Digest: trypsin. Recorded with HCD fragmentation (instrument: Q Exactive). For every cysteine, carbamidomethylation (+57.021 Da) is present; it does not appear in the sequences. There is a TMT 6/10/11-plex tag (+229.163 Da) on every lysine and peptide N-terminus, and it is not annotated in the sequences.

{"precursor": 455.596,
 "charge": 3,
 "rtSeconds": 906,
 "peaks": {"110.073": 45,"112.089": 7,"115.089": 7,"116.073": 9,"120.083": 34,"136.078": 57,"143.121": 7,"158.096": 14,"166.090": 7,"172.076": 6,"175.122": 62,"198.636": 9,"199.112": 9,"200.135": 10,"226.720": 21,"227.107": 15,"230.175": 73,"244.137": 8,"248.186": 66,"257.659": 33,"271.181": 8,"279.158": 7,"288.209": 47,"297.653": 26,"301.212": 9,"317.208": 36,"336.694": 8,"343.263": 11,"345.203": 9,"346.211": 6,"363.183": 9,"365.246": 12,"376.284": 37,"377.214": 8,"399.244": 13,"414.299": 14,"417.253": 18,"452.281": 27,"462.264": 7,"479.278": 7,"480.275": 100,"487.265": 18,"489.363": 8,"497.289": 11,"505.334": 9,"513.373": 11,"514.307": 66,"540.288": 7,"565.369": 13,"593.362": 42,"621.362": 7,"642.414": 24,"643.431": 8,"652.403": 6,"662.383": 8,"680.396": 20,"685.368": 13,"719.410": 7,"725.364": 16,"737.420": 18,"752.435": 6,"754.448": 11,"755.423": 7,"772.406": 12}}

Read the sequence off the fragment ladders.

Precursor (3+) at m/z 455.596: neutral mass 1363.766 Da.

Reading the y ions from the C-terminus, with water plus a proton (19.018) as the start:
y1 175.122: +156.104 = R
y2 288.209: +113.087 = L/I
y3 417.253: +129.044 = E
y4 514.307: +97.054 = P
y? 772.406: +258.099 = possibly E + E
Beyond the last y ion, up to the whole peptide (MH+): 592.37 = an unresolved gap

b ladder, starting at 1.007 for a proton, read from the N-terminus:
b1 317.208: +316.201 = S with the terminal +229.16
b2 480.275: +163.067 = Y
b3 593.362: +113.087 = L/I
b4 680.396: +87.034 = S
b5 737.420: +57.024 = G

b 737.420 plus y 514.307 differs from the neutral mass plus two protons by 114.05 = N

With a calculated mass of 1363.730 Da, SYLSGNPEIR is the matched peptide. These steps cannot tell L from I.

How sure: 99%
Peaks accounted for: 175.122 is y1+ | 288.209 is y2+ | 417.253 is y3+ | 514.307 is y4+ | 257.659 is y4++ | 772.406 is y7+ | 317.208 is b1+ | 480.275 is b2+ | 593.362 is b3+ | 680.396 is b4+ | 737.420 is b5+ | 158.096 is y1-NH3+ | 271.181 is y2-NH3+ | 399.244 is y3-H2O+ | 462.264 is b2-H2O+ | 662.383 is b4-H2O+ | 719.410 is b5-H2O+ | 452.281 is a2+ | 565.369 is a3+ | 652.403 is a4+ | 172.076 is internal GN | 199.112 is internal PE-CO | 227.107 is internal PE | 112.089 is Imm-R-NH3 | 136.078 is Imm-Y | 230.175 is cleaved tag